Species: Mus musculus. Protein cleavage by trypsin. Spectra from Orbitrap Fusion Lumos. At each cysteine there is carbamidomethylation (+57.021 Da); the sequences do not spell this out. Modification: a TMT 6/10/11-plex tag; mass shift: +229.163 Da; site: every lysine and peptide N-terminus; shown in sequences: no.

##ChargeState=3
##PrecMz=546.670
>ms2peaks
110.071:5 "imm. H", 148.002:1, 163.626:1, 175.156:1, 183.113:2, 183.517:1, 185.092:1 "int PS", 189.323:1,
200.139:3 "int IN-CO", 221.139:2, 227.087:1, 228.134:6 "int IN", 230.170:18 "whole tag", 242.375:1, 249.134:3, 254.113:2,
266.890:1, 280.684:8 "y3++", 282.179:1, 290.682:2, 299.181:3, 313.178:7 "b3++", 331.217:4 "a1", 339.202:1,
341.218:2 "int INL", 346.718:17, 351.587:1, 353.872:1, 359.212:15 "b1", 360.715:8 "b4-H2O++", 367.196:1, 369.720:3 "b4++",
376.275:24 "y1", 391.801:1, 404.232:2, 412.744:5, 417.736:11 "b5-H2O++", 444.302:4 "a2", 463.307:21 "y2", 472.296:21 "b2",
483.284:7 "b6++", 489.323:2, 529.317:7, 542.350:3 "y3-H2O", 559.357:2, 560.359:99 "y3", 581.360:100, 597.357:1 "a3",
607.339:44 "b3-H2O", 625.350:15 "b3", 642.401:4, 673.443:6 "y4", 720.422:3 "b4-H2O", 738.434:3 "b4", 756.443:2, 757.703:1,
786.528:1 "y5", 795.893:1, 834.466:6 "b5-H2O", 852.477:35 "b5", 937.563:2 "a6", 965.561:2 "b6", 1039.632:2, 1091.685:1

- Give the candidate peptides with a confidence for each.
  ELH(ox)INLIPSK
Confidence in the match: 0.90

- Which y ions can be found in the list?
  y1, y2, y3, y4 and y5.

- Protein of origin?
  Heat shock protein HSP 90-alpha (Hsp90aa1, P07901), residues 75 to 84.

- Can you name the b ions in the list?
  b1, b2, b3, b4, b5 and b6.